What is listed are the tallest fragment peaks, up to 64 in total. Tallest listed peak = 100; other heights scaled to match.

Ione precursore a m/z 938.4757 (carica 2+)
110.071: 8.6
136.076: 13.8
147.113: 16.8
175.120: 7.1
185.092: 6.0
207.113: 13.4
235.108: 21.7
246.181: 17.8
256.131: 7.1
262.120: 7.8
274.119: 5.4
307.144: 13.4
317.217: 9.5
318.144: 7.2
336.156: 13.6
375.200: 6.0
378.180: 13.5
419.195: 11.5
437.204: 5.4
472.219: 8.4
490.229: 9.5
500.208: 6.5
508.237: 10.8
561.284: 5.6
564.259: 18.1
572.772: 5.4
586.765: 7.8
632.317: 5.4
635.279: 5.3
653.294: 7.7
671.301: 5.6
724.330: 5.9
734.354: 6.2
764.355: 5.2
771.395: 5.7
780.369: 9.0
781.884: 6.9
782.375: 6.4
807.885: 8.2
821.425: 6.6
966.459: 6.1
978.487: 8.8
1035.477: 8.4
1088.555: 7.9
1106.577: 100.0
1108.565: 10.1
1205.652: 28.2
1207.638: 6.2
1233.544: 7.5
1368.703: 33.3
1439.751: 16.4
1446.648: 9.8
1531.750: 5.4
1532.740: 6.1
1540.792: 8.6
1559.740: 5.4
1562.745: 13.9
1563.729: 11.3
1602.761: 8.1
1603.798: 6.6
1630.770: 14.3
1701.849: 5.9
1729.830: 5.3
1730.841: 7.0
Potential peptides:
  YATTAYVPSEQVNLAVK, carrying a sodium ion in place of a proton (+21.982 Da) at an undetermined site (confidence 90%)
Protein match: Alpha-2-macroglobulin like 1 (A2ML1, F1MB32) | Location: 1255-1271 | Observed mass: 1874.937 Da
Annotated peaks:
mz,ion
147.113,y1
246.181,y2
317.217,y3
1106.577,y10
1205.652,y11
1368.703,y12
1439.751,y13
1540.792,y14
821.425,y15^2
235.108,b2
336.156,b3
437.204,b4
508.237,b5
671.301,b6
1233.544,b11
1446.648,b13
1559.740,b14
1630.770,b15
1729.830,b16
1088.555,y10-H2O
318.144,b3-H2O
419.195,b4-H2O
490.229,b5-H2O
653.294,b6-H2O
207.113,a2
1701.849,a16
185.092,int. PS
136.076,imm. Y
1730.841,b16 M+1

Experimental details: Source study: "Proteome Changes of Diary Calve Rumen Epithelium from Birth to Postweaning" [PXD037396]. Derived from Bos taurus. Experimental condition: strain: Holstein; material: rumen epithelium. The proteins underwent trypsin digestion. The spectra come from Q Exactive HF, and fragmentation was by HCD.